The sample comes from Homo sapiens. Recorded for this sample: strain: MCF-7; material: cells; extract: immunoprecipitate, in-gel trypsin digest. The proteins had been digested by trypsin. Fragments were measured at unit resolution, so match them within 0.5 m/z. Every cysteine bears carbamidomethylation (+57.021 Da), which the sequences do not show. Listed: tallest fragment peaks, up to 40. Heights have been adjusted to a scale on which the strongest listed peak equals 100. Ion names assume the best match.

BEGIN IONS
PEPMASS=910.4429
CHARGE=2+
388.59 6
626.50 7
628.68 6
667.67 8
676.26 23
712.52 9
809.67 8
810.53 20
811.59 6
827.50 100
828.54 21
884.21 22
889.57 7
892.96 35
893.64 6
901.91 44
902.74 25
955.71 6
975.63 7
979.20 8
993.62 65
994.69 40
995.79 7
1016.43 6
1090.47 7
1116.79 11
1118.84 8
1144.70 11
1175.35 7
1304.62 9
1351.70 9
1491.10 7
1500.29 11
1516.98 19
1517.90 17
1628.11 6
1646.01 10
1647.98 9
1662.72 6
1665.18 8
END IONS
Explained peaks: 993.62: y9 | 712.52: b7 | 827.50: b8 | 1144.70: b11 | 1516.98: b15 | 1646.01: b16 | 889.57: y8-NH3 | 975.63: y9-H2O | 1090.47: y10-H2O | 809.67: b8-H2O | 810.53: b8-NH3 | 1628.11: b16-H2O | 1116.79: a11 | 676.26: y6 or y13++ | 901.91: precursor-H2O++ | 811.59: b8-NH3 isotope | 828.54: b8 isotope | 994.69: y9 isotope | 1517.90: b15 isotope
Proposed sequence: RLSLGQGDSTEAATEER
P(correct): 90%
Mods: none; Molecular formula: C72H122N24O31; Monoisotopic mass: 1818.8708 Da; Share of listed intensity explained: 67%; Cleavages seen: 5 of 16; Taxon: Homo sapiens; Precursor neutral mass: 1818.871 Da; Order taken from the database: R1-G7, S9-E11, A12-E15